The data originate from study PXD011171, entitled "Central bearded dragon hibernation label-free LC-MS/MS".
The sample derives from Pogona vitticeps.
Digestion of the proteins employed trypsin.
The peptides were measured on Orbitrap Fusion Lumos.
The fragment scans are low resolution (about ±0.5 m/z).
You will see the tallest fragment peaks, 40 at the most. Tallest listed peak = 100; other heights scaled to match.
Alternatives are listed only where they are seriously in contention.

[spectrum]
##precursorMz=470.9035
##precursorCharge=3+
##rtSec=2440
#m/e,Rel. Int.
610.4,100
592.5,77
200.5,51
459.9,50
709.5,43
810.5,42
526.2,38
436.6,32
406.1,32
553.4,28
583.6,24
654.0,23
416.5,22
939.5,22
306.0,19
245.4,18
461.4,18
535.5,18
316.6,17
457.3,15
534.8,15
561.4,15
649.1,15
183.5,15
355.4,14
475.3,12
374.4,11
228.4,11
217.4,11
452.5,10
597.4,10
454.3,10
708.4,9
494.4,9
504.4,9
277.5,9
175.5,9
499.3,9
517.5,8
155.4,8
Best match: NLDEETVGHQLR
Posterior probability: 0.99
Modified residues: none
Formula: C58H95N19O22
Calculated monoisotopic mass: 1409.6899 Da
Mass error: -0.9 ppm
Share of listed intensity explained: 46%
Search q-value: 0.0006
From protein: Protein phosphatase 1 regulatory subunit (PPP1R12B, A0A6J0SPH2)
Species: Pogona vitticeps
Observed mass: 1409.689 Da
Order taken from the database: H9-R12
Identified fragments: y4 553.4; y5 610.4; y6 709.5; y6^2 355.4; y7 810.5; y7^2 406.1; y8 939.5; y9^2 534.8; y10^2 592.5; y11^2 649.1; y8-H2O^2 461.4; b4-H2O 454.3